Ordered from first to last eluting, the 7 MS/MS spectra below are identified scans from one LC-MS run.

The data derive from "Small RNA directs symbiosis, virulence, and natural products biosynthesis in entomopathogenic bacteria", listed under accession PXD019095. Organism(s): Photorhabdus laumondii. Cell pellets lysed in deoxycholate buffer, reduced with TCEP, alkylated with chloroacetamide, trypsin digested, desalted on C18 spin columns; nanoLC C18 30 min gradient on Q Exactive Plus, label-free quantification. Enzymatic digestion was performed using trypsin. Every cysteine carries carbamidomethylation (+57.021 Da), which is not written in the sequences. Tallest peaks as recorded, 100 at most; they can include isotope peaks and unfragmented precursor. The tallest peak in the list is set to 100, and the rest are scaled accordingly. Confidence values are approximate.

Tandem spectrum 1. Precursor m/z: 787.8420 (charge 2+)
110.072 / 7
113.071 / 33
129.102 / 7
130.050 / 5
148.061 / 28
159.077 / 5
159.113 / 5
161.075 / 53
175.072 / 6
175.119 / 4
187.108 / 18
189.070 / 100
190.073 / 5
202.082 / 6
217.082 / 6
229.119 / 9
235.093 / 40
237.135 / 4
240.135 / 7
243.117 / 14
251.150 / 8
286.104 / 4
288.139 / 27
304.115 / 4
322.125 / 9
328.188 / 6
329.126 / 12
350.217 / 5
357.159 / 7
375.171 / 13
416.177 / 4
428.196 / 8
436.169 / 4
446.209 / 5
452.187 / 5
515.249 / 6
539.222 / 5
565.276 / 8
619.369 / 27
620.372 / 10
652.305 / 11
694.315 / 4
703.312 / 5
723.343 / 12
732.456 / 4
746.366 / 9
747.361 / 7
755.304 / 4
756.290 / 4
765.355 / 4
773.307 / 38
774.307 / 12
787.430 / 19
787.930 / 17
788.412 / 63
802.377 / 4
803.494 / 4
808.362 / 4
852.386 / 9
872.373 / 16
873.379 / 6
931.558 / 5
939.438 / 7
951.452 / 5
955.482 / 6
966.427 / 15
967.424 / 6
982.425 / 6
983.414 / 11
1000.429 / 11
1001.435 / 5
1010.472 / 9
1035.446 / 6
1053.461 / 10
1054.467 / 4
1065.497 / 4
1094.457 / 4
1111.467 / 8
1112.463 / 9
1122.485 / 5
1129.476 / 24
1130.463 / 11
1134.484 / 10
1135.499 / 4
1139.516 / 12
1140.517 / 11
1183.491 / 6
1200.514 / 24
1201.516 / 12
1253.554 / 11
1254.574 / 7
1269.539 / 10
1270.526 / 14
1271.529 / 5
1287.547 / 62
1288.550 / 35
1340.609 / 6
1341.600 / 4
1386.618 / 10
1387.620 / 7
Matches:
  GMVSAEQVHAENSSE, probability 99%
Theoretical neutral mass: 1573.6678 Da
From protein: Photorhabdus luminescens subsp. laumondii TTO1 complete genome segment 10/17 (plu2949, Q7N2X4)
Observed mass: 1573.669 Da
Order not shown by the fragments: G1-M2
Peak identities:
Imm-H 110.072
y1-H2O+ 130.050
y1+ 148.061
SA internal 159.077
VS-CO internal 159.113
a2+ 161.075
SS internal 175.072
VS internal 187.108
b2+ 189.070
b2+ 13C 190.073
NS internal 202.082
y2-H2O+ 217.082
y2+ 235.093
VH internal 237.135
b3+ 288.139
y3-H2O+ 304.115
y3+ 322.125
b4-H2O+ 357.159
b4+ 375.171
SAEQ internal 416.177
b5-H2O+ 428.196
y4+ 436.169
b5+ 446.209
HAEN internal 452.187
b7+ 703.312
y7-H2O+ 755.304
y7+ 773.307
y7+ 13C 774.307
b8+ 802.377
y8+ 872.373
y8+ 13C 873.379
b9+ 939.438
y9-H2O+ 982.425
y9-NH3+ 983.414
y9+ 1000.429
y9+ 13C 1001.435
b10+ 1010.472
y10-H2O+ 1111.467
y10-H2O+ 13C 1112.463
b11-NH3+ 1122.485
y10+ 1129.476
y10+ 13C 1130.463
b11+ 1139.516
b11+ 13C 1140.517
y11-NH3+ 1183.491
y11+ 1200.514
y11+ 13C 1201.516
b12+ 1253.554
b12+ 13C 1254.574
y12-H2O+ 1269.539
y12-NH3+ 1270.526
y12-NH3+ 13C 1271.529
y12+ 1287.547
y12+ 13C 1288.550
y13+ 1386.618
y13+ 13C 1387.620

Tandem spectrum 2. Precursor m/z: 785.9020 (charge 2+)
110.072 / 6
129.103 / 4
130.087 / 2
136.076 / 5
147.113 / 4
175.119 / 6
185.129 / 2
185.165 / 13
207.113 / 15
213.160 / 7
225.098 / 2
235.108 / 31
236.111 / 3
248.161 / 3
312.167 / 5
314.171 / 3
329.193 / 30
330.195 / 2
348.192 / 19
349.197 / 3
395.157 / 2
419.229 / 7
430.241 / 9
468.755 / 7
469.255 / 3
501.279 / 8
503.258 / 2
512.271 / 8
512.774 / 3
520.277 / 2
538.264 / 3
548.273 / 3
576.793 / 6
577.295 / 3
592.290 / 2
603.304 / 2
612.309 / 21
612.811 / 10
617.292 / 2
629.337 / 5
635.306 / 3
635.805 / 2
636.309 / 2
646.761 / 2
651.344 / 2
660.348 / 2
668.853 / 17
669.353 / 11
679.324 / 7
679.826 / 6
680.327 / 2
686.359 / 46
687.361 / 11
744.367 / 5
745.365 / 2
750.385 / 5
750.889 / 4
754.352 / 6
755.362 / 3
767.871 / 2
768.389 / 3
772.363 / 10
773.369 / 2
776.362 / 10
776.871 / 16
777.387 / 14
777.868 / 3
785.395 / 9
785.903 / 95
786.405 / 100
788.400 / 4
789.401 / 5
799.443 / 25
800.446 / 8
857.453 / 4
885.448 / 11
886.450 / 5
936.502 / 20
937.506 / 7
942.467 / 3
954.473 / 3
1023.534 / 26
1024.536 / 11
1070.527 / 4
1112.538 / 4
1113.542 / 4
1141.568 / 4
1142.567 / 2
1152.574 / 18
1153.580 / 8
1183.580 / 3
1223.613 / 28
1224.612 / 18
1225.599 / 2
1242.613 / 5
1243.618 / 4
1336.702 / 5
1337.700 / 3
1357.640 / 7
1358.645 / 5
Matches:
  AYIAESHLGQATPGR, probability 99%
Theoretical neutral mass: 1569.7900 Da
From protein: Secretion protein HlyD (hlyD, A0A6L9JFD2)
Observed mass: 1569.789 Da
Order not shown by the fragments: P13-G14
Peak identities:
Imm-H 110.072
Imm-Y 136.076
y1+ 175.119
IA internal 185.129
a2+ 207.113
SH internal 225.098
b2+ 235.108
b2+ 13C 236.111
y3-NH3+ 312.167
IAE internal 314.171
y3+ 329.193
y3+ 13C 330.195
b3+ 348.192
b3+ 13C 349.197
b4+ 419.229
y4+ 430.241
y9++ 468.755
y9++ 13C 469.255
y5+ 501.279
y10++ 512.271
y10++ 13C 512.774
a5+ 520.277
b5+ 548.273
y11++ 576.793
y11++ 13C 577.295
y12-H2O++ 603.304
y12++ 612.309
y12++ 13C 612.811
b6-H2O+ 617.292
y6+ 629.337
b6+ 635.306
b6+ 13C 636.309
y13++ 668.853
y13++ 13C 669.353
y7+ 686.359
y7+ 13C 687.361
a7+ 744.367
a7+ 13C 745.365
y14++ 750.385
y14++ 13C 750.889
b7-H2O+ 754.352
b7-H2O+ 13C 755.362
b7+ 772.363
b7+ 13C 773.369
precursor-NH3++ 777.387
precursor++ 785.903
precursor++ 13C 786.405
y8+ 799.443
y8+ 13C 800.446
a8+ 857.453
b8+ 885.448
b8+ 13C 886.450
y9+ 936.502
y9+ 13C 937.506
b9+ 942.467
y10+ 1023.534
y10+ 13C 1024.536
b10+ 1070.527
b11+ 1141.568
b11+ 13C 1142.567
y11+ 1152.574
y11+ 13C 1153.580
y12+ 1223.613
y12+ 13C 1224.612
y12+ 13C2 1225.599
b12+ 1242.613
b12+ 13C 1243.618
y13+ 1336.702
y13+ 13C 1337.700

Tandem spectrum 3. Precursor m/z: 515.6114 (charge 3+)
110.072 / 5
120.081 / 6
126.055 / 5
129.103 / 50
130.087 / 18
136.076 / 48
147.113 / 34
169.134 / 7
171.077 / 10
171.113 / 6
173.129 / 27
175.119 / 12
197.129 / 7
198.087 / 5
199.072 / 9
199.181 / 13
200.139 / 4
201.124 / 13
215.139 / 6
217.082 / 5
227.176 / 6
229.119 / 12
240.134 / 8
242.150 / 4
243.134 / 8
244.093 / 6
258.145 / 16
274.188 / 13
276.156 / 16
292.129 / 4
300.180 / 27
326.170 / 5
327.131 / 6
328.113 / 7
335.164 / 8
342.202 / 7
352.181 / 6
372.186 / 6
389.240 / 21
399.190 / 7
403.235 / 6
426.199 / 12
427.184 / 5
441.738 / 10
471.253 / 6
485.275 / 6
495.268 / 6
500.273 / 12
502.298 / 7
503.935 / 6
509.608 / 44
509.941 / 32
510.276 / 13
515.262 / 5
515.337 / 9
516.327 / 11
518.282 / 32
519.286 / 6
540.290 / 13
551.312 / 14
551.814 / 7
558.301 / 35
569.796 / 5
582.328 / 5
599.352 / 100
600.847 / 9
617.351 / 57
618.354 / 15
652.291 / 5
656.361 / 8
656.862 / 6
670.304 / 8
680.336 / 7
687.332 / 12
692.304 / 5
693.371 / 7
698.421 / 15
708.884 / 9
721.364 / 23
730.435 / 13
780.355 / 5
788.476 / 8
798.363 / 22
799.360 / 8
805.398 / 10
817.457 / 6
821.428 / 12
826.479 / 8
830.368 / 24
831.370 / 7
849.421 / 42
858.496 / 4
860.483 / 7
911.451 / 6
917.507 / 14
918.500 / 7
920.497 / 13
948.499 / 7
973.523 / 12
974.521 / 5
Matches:
  QSEVKDQIVELEK, probability 99%
Theoretical neutral mass: 1543.8094 Da
From protein: ABC transporter substrate-binding protein (GPY51_13935, A0A6L9JQ15)
Observed mass: 1543.812 Da
Order not shown by the fragments: S2-E3
Peak identities:
y1-H2O+ 129.103
y1-NH3+ 130.087
y1+ 147.113
b2-H2O+ 198.087
b2-NH3+ 199.072
EV-CO internal 201.124
EL-CO internal 215.139
SE internal 217.082
EV internal 229.119
QI internal 242.150
EL internal 243.134
DQ internal 244.093
y2-H2O+ 258.145
y2+ 276.156
b3-H2O+ 327.131
b3-NH3+ 328.113
b6-H2O++ 335.164
IVE internal 342.202
KDQ internal 372.186
y3+ 389.240
b7-H2O++ 399.190
b4-H2O+ 426.199
b4-NH3+ 427.184
VKDQ internal 471.253
KDQI internal 485.275
y4-H2O+ 500.273
precursor-H2O+++ 509.608
precursor-H2O+++ 13C 509.941
precursor-H2O+++ 13C2 510.276
y4+ 518.282
y4+ 13C 519.286
y9++ 551.312
y9++ 13C 551.814
b10-H2O++ 569.796
y10++ 600.847
y5+ 617.351
y5+ 13C 618.354
y11-H2O++ 656.361
y11-H2O++ 13C 656.862
b6-NH3+ 670.304
b6+ 687.332
y12++ 708.884
y6+ 730.435
b7-NH3+ 798.363
b7-NH3+ 13C 799.360
y7+ 858.496
b8-NH3+ 911.451
y8+ 973.523
y8+ 13C 974.521

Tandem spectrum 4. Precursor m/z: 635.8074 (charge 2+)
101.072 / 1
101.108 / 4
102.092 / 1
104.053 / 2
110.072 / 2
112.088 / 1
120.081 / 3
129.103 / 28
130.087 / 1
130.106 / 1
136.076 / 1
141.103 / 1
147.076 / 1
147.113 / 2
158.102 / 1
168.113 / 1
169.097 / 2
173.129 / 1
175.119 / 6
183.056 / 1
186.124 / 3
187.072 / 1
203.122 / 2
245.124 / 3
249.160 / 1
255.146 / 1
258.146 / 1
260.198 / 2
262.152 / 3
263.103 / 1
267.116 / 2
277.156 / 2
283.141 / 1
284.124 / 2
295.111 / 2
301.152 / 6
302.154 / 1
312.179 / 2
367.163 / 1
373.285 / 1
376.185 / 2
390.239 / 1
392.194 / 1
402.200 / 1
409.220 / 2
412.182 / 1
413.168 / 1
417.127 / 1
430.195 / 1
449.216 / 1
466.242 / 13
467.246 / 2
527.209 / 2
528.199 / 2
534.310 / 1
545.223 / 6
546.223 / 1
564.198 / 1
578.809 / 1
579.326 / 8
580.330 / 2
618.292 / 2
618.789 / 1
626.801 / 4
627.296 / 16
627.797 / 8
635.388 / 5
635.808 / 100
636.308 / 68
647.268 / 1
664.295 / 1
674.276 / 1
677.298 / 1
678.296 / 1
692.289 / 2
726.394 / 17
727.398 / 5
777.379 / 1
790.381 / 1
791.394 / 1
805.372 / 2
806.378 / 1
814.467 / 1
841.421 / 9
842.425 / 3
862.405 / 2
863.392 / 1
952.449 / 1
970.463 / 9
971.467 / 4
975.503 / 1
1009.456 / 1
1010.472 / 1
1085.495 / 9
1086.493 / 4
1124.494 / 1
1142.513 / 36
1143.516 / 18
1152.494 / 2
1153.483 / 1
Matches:
  KGDEDFLGFSR, probability 99%
Theoretical neutral mass: 1269.5990 Da
From protein: Nucleoid-associated protein plu2870 (plu2870, P60054)
Observed mass: 1269.600 Da
Order not shown by the fragments: none
Peak identities:
a1+ 101.108
Imm-R-NH3 112.088
Imm-F 120.081
b2-H2O+ 168.113
b2-NH3+ 169.097
y1+ 175.119
b2+ 186.124
y2-NH3+ 245.124
y2+ 262.152
DF internal 263.103
b3-H2O+ 283.141
b3-NH3+ 284.124
b3+ 301.152
b3+ 13C 302.154
DFL internal 376.185
y3-NH3+ 392.194
a4+ 402.200
y3+ 409.220
b4-H2O+ 412.182
b4-NH3+ 413.168
GDED internal 417.127
b4+ 430.195
y4-NH3+ 449.216
y4+ 466.242
y4+ 13C 467.246
b5-H2O+ 527.209
b5-NH3+ 528.199
b5+ 545.223
b5+ 13C 546.223
y5+ 579.326
y5+ 13C 580.330
precursor-H2O++ 626.801
precursor-NH3++ 627.296
precursor-NH3++ 13C 627.797
precursor++ 635.808
precursor++ 13C 636.308
a6+ 664.295
b6-H2O+ 674.276
b6+ 692.289
y6+ 726.394
y6+ 13C 727.398
a7+ 777.379
b7+ 805.372
b7+ 13C 806.378
y7+ 841.421
y7+ 13C 842.425
y8-H2O+ 952.449
y8+ 970.463
y8+ 13C 971.467
b9+ 1009.456
b9+ 13C 1010.472
y9+ 1085.495
y9+ 13C 1086.493
y10-H2O+ 1124.494
y10+ 1142.513
y10+ 13C 1143.516

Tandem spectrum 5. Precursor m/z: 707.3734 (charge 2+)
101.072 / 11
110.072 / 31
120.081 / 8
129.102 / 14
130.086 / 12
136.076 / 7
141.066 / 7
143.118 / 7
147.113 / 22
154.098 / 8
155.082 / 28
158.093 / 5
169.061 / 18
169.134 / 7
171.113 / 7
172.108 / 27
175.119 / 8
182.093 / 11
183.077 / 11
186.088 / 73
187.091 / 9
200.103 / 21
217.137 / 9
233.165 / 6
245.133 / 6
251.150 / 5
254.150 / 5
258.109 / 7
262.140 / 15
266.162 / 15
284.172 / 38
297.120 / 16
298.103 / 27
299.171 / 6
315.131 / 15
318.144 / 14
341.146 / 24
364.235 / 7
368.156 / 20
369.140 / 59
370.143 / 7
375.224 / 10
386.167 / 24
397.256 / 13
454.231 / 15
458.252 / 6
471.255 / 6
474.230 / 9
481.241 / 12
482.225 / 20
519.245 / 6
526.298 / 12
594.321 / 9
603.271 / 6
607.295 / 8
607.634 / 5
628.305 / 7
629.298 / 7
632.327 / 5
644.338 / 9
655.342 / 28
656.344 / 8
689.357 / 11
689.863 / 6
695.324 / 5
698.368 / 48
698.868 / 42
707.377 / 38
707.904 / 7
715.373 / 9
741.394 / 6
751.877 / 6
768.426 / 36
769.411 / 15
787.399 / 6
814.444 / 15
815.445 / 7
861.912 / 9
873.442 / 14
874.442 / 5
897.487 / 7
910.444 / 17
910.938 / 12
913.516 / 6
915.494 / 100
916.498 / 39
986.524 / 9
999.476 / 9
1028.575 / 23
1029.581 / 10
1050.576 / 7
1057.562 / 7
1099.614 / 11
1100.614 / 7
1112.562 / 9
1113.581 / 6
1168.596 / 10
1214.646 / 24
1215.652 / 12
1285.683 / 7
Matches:
  QADAIFIEELHK, probability 99%
Theoretical neutral mass: 1412.7300 Da
From protein: GMP synthase [glutamine-hydrolyzing] (guaA, Q7N3K4)
Observed mass: 1412.732 Da
Order not shown by the fragments: none
Peak identities:
a1+ 101.072
Imm-H 110.072
Imm-F 120.081
y1-H2O+ 129.102
y1-NH3+ 130.086
y1+ 147.113
a2+ 172.108
b2-H2O+ 182.093
b2-NH3+ 183.077
b2+ 200.103
LH internal 251.150
ADA internal 258.109
y2-H2O+ 266.162
y2+ 284.172
b3-H2O+ 297.120
b3-NH3+ 298.103
b3+ 315.131
b4-H2O+ 368.156
b4-NH3+ 369.140
b4-NH3+ 13C 370.143
b4+ 386.167
y3+ 397.256
y7++ 458.252
b5-H2O+ 481.241
b5-NH3+ 482.225
FIEE internal 519.245
y4+ 526.298
b6-H2O+ 628.305
b6-NH3+ 629.298
y5+ 655.342
y5+ 13C 656.344
precursor-H2O++ 698.368
precursor-H2O++ 13C 698.868
precursor++ 707.377
b7-H2O+ 741.394
y6+ 768.426
y7-H2O+ 897.487
y7+ 915.494
y7+ 13C 916.498
b9-H2O+ 999.476
y8+ 1028.575
y8+ 13C 1029.581
y9+ 1099.614
y9+ 13C 1100.614
b10-H2O+ 1112.562
b10-H2O+ 13C 1113.581
y10+ 1214.646
y10+ 13C 1215.652
y11+ 1285.683

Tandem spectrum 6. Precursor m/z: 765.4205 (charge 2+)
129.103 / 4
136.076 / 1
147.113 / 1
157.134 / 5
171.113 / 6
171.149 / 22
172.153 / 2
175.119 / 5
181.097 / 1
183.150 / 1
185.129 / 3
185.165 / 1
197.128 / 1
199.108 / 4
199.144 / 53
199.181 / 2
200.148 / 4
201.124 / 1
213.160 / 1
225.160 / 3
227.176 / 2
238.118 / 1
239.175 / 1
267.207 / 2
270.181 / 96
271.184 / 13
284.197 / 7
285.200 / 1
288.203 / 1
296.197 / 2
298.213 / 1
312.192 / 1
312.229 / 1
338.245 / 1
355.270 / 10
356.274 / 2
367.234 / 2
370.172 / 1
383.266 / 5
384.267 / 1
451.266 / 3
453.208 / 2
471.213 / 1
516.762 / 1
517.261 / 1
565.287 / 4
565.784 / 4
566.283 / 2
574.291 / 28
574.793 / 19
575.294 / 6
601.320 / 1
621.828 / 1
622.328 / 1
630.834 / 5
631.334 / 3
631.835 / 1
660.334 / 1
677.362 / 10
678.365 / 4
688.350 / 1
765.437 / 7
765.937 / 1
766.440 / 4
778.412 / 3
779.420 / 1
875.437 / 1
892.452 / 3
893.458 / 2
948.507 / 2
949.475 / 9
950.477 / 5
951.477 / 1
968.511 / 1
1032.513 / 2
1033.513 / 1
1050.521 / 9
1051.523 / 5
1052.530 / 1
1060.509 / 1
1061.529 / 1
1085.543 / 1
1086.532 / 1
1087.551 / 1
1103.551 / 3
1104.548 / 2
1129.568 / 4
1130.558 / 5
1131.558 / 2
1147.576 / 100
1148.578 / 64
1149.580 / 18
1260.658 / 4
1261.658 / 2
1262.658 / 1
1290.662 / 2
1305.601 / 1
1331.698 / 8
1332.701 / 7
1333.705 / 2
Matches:
  VVALPTGNTPEYLR, probability 99%
Theoretical neutral mass: 1528.8249 Da
From protein: ABC transporter substrate-binding protein (GPY51_13935, A0A6L9JQ15)
Observed mass: 1528.826 Da
Order not shown by the fragments: P10-E11
Peak identities:
Imm-Y 136.076
AL-CO internal 157.134
VA internal 171.113
a2+ 171.149
a2+ 13C 172.153
y1+ 175.119
PT-H2O internal 181.097
AL internal 185.129
PT internal 199.108
b2+ 199.144
b2+ 13C 200.148
b3+ 270.181
b3+ 13C 271.184
VAL internal 284.197
VAL internal 13C 285.200
y2+ 288.203
LPT internal 312.192
a4+ 355.270
a4+ 13C 356.274
PTGN internal 370.172
b4+ 383.266
b4+ 13C 384.267
y3+ 451.266
y9-H2O++ 516.762
y9-H2O++ 13C 517.261
y10-H2O++ 565.287
y10-NH3++ 565.784
y10-NH3++ 13C 566.283
y10++ 574.291
y10++ 13C 574.793
y10++ 13C2 575.294
y11-H2O++ 621.828
y11-H2O++ 13C 622.328
y11++ 630.834
y11++ 13C 631.334
y11++ 13C2 631.835
y5-NH3+ 660.334
y5+ 677.362
y5+ 13C 678.365
y6+ 778.412
y6+ 13C 779.420
y7+ 892.452
y7+ 13C 893.458
y8+ 949.475
y8+ 13C 950.477
y8+ 13C2 951.477
y9-H2O+ 1032.513
y9-H2O+ 13C 1033.513
y9+ 1050.521
y9+ 13C 1051.523
y9+ 13C2 1052.530
y10-H2O+ 1129.568
y10-NH3+ 1130.558
y10-NH3+ 13C 1131.558
y10+ 1147.576
y10+ 13C 1148.578
y10+ 13C2 1149.580
y11+ 1260.658
y11+ 13C 1261.658
y11+ 13C2 1262.658
y12+ 1331.698
y12+ 13C 1332.701
y12+ 13C2 1333.705

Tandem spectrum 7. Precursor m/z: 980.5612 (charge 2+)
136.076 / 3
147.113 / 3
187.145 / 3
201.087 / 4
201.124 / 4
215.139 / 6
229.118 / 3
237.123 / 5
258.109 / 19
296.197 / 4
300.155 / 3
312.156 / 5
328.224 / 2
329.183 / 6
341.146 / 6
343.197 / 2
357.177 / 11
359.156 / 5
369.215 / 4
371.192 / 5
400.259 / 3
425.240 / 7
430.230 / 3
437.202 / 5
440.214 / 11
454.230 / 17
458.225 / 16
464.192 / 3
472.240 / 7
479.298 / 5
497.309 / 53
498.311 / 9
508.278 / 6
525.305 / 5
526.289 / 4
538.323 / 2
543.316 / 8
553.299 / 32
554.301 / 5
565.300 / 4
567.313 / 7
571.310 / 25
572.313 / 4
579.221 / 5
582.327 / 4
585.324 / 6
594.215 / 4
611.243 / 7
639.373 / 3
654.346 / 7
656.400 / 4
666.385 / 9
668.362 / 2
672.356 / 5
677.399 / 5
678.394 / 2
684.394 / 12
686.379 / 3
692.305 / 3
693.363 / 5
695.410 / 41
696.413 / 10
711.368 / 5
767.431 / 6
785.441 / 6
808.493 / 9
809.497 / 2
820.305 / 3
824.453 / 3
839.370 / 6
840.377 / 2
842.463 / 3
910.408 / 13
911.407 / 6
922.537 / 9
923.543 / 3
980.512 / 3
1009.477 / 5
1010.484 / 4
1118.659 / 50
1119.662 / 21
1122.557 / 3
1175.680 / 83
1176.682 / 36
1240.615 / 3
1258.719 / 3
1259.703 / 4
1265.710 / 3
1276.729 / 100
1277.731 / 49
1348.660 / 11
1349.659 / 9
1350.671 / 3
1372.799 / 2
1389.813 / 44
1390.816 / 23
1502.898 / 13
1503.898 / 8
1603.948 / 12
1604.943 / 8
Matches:
  GAEVTLITGPVNLPTPPGVK, probability 99%
Theoretical neutral mass: 1959.1041 Da
From protein: Coenzyme A biosynthesis bifunctional protein CoaBC (coaBC, A0A6L9JRG8)
Observed mass: 1959.108 Da
Order not shown by the fragments: G1-E3, P10-V11, P14-T15, P17-V19
Peak identities:
y1+ 147.113
TL-CO internal 187.145
AE internal 201.087
VT internal 201.124
TL internal 215.139
EV internal 229.118
b3+ 258.109
AEV internal 300.155
TLI internal 328.224
a4+ 329.183
b4+ 357.177
ITGP internal 369.215
y4+ 400.259
a5+ 430.230
b5-H2O+ 440.214
b5+ 458.225
y5+ 497.309
y5+ 13C 498.311
a6+ 543.316
b6-H2O+ 553.299
b6-H2O+ 13C 554.301
b6+ 571.310
b6+ 13C 572.313
a7+ 656.400
b7-H2O+ 666.385
y7-H2O+ 677.399
y7-H2O+ 13C 678.394
b7+ 684.394
y7+ 695.410
y7+ 13C 696.413
b8-H2O+ 767.431
b8+ 785.441
y8+ 808.493
y8+ 13C 809.497
b9-H2O+ 824.453
b9+ 842.463
y9+ 922.537
y9+ 13C 923.543
y11+ 1118.659
y11+ 13C 1119.662
y12+ 1175.680
y12+ 13C 1176.682
y13-H2O+ 1258.719
y13-NH3+ 1259.703
b13+ 1265.710
y13+ 1276.729
y13+ 13C 1277.731
y14+ 1389.813
y14+ 13C 1390.816
y15+ 1502.898
y15+ 13C 1503.898
y16+ 1603.948
y16+ 13C 1604.943